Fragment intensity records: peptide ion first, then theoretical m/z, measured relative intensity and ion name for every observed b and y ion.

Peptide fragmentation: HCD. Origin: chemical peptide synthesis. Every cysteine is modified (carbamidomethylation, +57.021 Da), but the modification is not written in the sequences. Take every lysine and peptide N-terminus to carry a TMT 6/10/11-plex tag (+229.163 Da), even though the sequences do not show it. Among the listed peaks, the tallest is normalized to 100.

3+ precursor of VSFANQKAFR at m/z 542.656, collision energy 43
m/z 175.1190, Int. 100 <y1>
m/z 563.3391, Int. 43 <b3>
m/z 416.2707, Int. 41 <b2>
m/z 329.2386, Int. 36 <b1>
m/z 649.3644, Int. 32 <y9 2+>
m/z 634.3762, Int. 26 <b4>
m/z 617.3714, Int. 20 <b7 2+>
m/z 748.4191, Int. 15 <b5>
m/z 726.4242, Int. 13 <b9 2+>
m/z 393.2245, Int. 12 <y3>
m/z 322.1874, Int. 9 <y2>
m/z 1297.7214, Int. 9 <y9>
m/z 652.8900, Int. 8 <b8 2+>
m/z 876.4777, Int. 8 <b6>
m/z 532.3141, Int. 7 <y7 2+>
m/z 605.8483, Int. 7 <y8 2+>
m/z 1063.6210, Int. 6 <y7>
m/z 375.7448, Int. 4 <y4 2+>
m/z 750.4824, Int. 4 <y4>
m/z 439.7741, Int. 3 <y5 2+>
m/z 496.7956, Int. 3 <y6 2+>
m/z 992.5839, Int. 3 <y6>
m/z 878.5410, Int. 2 <y5>
m/z 1210.6895, Int. 2 <y8>

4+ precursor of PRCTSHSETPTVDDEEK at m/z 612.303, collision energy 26
m/z 505.3183, Int. 100 <y2>
m/z 376.2757, Int. 86 <y1>
m/z 604.9510, Int. 68 <b14 3+>
m/z 742.3617, Int. 68 <b11 2+>
m/z 643.3115, Int. 64 <b9 2+>
m/z 791.8959, Int. 54 <b12 2+>
m/z 906.9229, Int. 50 <b14 2+>
m/z 647.9652, Int. 49 <b15 3+>
m/z 849.4094, Int. 49 <b13 2+>
m/z 864.4148, Int. 41 <y5>
m/z 566.6086, Int. 39 <b13 3+>
m/z 749.3879, Int. 32 <y4>
m/z 495.2436, Int. 28 <b11 3+>
m/z 634.3609, Int. 28 <y3>
m/z 690.9794, Int. 19 <b16 3+>
m/z 971.4442, Int. 19 <b15 2+>
m/z 528.2664, Int. 15 <b7 2+>
m/z 592.7876, Int. 13 <b8 2+>
m/z 581.2955, Int. 12 <y8 2+>
m/z 429.2101, Int. 10 <b9 3+>

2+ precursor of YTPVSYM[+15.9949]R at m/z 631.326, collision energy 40
m/z 494.2812, Int. 100 <b2>
m/z 175.1190, Int. 98 <y1>
m/z 393.2336, Int. 87 <b1>
m/z 777.4344, Int. 41 <b5>
m/z 690.4024, Int. 32 <b4>
m/z 940.4977, Int. 9 <b6>
m/z 591.3340, Int. 4 <b3>
m/z 768.3709, Int. 3 <y6>
m/z 869.4186, Int. 2 <y7>

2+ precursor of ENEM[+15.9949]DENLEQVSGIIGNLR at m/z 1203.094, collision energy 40
m/z 359.2128, Int. 100 <b1>
m/z 602.2983, Int. 94 <b3>
m/z 1056.6160, Int. 77 <y10>
m/z 1541.8282, Int. 76 <y14>
m/z 175.1190, Int. 67 <y1>
m/z 473.2557, Int. 65 <b2>
m/z 829.4890, Int. 64 <y8>
m/z 1185.6586, Int. 47 <y11>
m/z 459.2674, Int. 41 <y4>
m/z 742.4570, Int. 41 <y7>
m/z 1412.7856, Int. 40 <y13>
m/z 572.3515, Int. 35 <y5>
m/z 928.5574, Int. 33 <y9>
m/z 1298.7427, Int. 33 <y12>
m/z 1656.8551, Int. 31 <y15>
m/z 402.2459, Int. 19 <y3>
m/z 1107.4462, Int. 18 <b7>
m/z 288.2030, Int. 17 <y2>
m/z 864.3607, Int. 13 <b5>
m/z 1349.5729, Int. 10 <b9>
m/z 993.4033, Int. 8 <b6>
m/z 1220.5303, Int. 6 <b8>
m/z 749.3337, Int. 5 <b4>
m/z 1477.6315, Int. 4 <b10>